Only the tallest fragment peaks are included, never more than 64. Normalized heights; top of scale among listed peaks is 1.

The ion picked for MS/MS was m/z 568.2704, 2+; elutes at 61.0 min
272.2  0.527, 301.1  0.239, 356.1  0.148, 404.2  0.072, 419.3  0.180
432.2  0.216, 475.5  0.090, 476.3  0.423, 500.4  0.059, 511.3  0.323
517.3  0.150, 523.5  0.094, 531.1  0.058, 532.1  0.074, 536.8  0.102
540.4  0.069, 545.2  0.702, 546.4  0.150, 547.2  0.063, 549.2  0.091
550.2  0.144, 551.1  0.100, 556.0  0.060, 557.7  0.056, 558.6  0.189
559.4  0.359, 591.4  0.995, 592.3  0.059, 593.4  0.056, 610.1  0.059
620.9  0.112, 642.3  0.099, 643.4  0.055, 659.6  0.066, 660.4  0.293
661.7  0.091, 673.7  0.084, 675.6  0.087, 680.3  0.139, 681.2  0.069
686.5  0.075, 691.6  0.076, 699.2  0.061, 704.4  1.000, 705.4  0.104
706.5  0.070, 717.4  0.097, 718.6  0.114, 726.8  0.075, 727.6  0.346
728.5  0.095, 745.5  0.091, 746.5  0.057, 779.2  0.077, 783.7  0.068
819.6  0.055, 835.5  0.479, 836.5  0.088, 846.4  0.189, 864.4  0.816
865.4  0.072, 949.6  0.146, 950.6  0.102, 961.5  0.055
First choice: GGWMLDGFPR
Probability correct: 99%
Modified residues: none | Calculated mass: 1134.5280 Da | Bonds covered: 8 of 9 | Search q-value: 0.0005
Ions assigned: 704.4 [y_6]; 591.4 [y_5]; 864.4 [b_8]; 545.2 [b_5]; 272.2 [y_2]; 835.5 [y_7]; 476.3 [y_4]; 559.4 [parent-18^2+]; 511.3 [y_8^2+]; 660.4 [b_6]; 301.1 [b_3]; 432.2 [b_4]; 846.4 [b_8-18]; 419.3 [y_3]; 517.3 [a_5]; 546.4 [b_5 isotope]; 705.4 [y_6 isotope]; 642.3 [b_6-18]; 717.4 [b_7]; 836.5 [y_7 isotope]; 686.5 [y_6-18]; 865.4 [b_8 isotope]; 404.2 [a_4]; 592.3 [y_5 isotope]; 961.5 [b_9]; 643.4 [b_6-18 isotope]

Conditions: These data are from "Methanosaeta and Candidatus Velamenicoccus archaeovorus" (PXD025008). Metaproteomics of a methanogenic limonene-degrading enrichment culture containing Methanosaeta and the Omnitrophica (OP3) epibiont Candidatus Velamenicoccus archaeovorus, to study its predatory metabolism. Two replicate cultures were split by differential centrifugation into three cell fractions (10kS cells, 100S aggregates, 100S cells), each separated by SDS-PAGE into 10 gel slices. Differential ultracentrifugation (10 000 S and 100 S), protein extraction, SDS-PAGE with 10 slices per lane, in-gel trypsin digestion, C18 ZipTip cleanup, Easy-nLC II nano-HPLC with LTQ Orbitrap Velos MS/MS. Sample details: run type: fraction series; organism: Methanosaeta and Candidatus Velamenicoccus archaeovorus (enrichment culture); material: cells; medium: methanogenic medium with limonene as carbon source; fraction: gel slice 10. Enzyme used for proteolysis: trypsin. For these measurements the instrument was LTQ Orbitrap Velos and fragmentation was done by CID. The fragment scans are low resolution (about ±0.5 m/z).